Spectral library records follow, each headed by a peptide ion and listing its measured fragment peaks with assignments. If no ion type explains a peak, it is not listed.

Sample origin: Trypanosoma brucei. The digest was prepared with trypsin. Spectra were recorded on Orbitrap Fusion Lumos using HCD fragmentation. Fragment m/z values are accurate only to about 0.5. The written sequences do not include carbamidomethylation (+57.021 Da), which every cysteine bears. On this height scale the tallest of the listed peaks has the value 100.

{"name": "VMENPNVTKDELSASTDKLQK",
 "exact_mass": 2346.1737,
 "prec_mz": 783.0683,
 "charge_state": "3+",
 "masses": [203.18, 231.17, 360.20, 388.28, 474.28, 489.34, 516.39, 554.28, 571.27, 625.57, 631.40, 685.34, 732.48, 773.54, 819.53, 820.50, 890.60, 937.81, 977.62, 978.65, 994.89, 1059.32, 1090.66, 1124.80, 1219.78, 1257.73, 1334.79, 1335.84, 1462.86, 1563.94, 1564.93],
 "heights": [85, 43, 17, 15, 11, 10, 15, 11, 11, 13, 11, 8, 19, 9, 39, 15, 26, 100, 45, 21, 30, 29, 16, 19, 10, 8, 21, 11, 10, 13, 10],
 "label": ["a(2)", "b(2)", "b(3)", "y(3)", "b(4)", "y(9) 2+", "y(4)", "b(5)-NH3", "b(5)", "y(17) 3+", "y(5)", "b(6)", "y(6)", "y(14)-H2O 2+", "y(7)", "y(7) 13C", "y(8)", "y(17) 2+", "y(9)", "y(9) 13C", "y(18) 2+", "y(19) 2+", "y(10)", "y(20) 2+", "y(11)", "b(11)", "y(12)", "y(12) 13C", "y(13)", "y(14)", "y(14) 13C"]}
Est. probability: 0.99

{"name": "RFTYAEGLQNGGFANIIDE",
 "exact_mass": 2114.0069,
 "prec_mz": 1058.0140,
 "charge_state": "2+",
 "masses": [263.12, 376.20, 568.35, 619.53, 639.40, 640.40, 657.38, 740.40, 768.47, 769.47, 910.56, 938.52, 939.54, 1066.60, 1067.66, 1152.61, 1180.63, 1181.64, 1237.70, 1294.70, 1295.69, 1441.81, 1442.83, 1512.83, 1513.83, 1626.87, 1627.90, 1711.91],
 "heights": [44, 38, 40, 45, 80, 35, 29, 40, 78, 47, 54, 75, 47, 100, 56, 28, 65, 43, 36, 83, 50, 41, 33, 40, 36, 55, 51, 27],
 "label": ["y(2)", "y(3)", "b(4)", "b(11) 2+", "b(5)", "b(5) 13C", "y(6)-NH3", "a(6)", "b(6)", "b(6) 13C", "a(8)", "b(8)", "b(8) 13C", "b(9)", "b(9) 13C", "a(10)", "b(10)", "b(10) 13C", "b(11)", "b(12)", "b(12) 13C", "b(13)", "b(13) 13C", "b(14)", "b(14) 13C", "b(15)", "b(15) 13C", "a(16)"]}
Est. probability: 0.99

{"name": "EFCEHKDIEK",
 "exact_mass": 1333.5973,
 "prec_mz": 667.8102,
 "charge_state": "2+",
 "masses": [120.09, 129.13, 147.11, 249.14, 258.18, 276.21, 277.13, 389.24, 419.19, 437.19, 504.39, 529.78, 603.54, 632.43, 633.35, 659.07, 685.33, 703.31, 769.46, 770.42, 813.38, 898.53, 928.43, 929.48, 946.44, 947.51, 1041.52, 1058.58, 1059.54, 1060.56, 1170.60, 1188.58, 1189.58],
 "heights": [18, 71, 70, 80, 50, 38, 15, 28, 25, 13, 31, 38, 41, 38, 15, 100, 16, 12, 36, 17, 15, 23, 41, 16, 33, 13, 16, 33, 38, 13, 15, 19, 13],
 "label": ["immonium F", "y(1)-H2O", "y(1)", "a(2)", "y(2)-H2O", "y(2)", "b(2)", "y(3)", "b(3)-H2O", "b(3)", "y(4)", "y(8) 2+", "y(9) 2+", "y(5)", "y(5) 13C", "precursor-H2O 2+", "b(5)-H2O", "b(5)", "y(6)", "y(6) 13C", "b(6)-H2O", "y(7)", "b(7)-H2O", "b(7)-H2O 13C", "b(7)", "b(7) 13C", "b(8)-H2O or y(8)-NH3", "y(8)", "b(8)", "b(8) 13C", "b(9)-H2O", "b(9)", "b(9) 13C"]}
Est. probability: 0.99